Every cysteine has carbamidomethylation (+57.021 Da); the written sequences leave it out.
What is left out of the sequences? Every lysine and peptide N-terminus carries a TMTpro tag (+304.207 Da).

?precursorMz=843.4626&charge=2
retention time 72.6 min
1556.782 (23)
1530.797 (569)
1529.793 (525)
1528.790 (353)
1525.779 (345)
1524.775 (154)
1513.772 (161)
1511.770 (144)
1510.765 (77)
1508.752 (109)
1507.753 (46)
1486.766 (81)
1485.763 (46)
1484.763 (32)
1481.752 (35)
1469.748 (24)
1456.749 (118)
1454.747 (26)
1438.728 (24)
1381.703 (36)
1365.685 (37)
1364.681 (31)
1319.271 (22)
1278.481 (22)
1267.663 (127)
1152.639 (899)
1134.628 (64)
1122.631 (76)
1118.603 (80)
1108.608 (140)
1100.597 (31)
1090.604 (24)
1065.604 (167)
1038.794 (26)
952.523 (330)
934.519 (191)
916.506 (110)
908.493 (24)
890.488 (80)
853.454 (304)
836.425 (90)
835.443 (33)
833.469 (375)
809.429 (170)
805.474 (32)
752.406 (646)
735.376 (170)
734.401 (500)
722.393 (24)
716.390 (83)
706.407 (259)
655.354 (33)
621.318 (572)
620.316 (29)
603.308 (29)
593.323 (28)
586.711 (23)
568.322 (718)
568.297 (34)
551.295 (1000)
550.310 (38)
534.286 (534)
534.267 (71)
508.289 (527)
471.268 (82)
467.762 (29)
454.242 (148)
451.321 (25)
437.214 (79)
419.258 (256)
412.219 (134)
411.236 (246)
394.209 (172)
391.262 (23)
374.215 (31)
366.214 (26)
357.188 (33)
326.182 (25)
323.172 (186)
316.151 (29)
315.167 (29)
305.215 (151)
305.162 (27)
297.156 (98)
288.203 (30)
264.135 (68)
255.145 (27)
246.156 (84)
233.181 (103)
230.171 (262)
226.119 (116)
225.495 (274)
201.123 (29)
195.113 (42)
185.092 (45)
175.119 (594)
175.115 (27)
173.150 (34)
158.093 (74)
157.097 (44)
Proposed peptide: NDSIVTPSPPQAR (confident)
Molecular formula: C66[13C]7H121N19[15N]2O24; Mass error: +2.2 ppm; Matched intensity: 63%; Cleavages seen: 12 of 12; Taxon: Rattus norvegicus; Precursor neutral mass: 1684.911 Da
Peak assignments: 175.119 (y1), 246.156 (y2), 374.215 (y3), 471.268 (y4), 568.322 (y5), 655.354 (y6), 752.406 (y7), 853.454 (y8), 952.523 (y9), 1065.604 (y10), 1152.639 (y11), 1267.663 (y12), 419.258 (b1), 534.286 (b2), 621.318 (b3), 734.401 (b4), 833.469 (b5), 934.519 (b6), 1118.603 (b8), 158.093 (y1-17), 357.188 (y3-17), 454.242 (y4-17), 551.295 (y5-17), 735.376 (y7-17), 835.443 (y8-18), 836.425 (y8-17), 467.762 (y9-18^2+), 1134.628 (y11-18), 603.308 (b3-18), 716.390 (b4-18), 916.506 (b6-18), 1100.597 (b8-18), 391.262 (a1), 593.323 (a3), 706.407 (a4), 805.474 (a5), 1090.604 (a8), 157.097 (int. PS-28), 185.092 (int. PS), 195.113 (int. PP), 201.123 (int. SI), 226.119 (int. PQ), 297.156 (int. PQA), 316.151 (int. DSI), 323.172 (int. PPQ), 394.209 (int. PPQA), 305.215 (whole tag)

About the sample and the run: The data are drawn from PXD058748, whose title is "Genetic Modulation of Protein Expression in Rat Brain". The sample material stems from Rattus norvegicus. Sample details: material: whole brain. Digest: trypsin. Instrument = Orbitrap Fusion; fragmentation = HCD.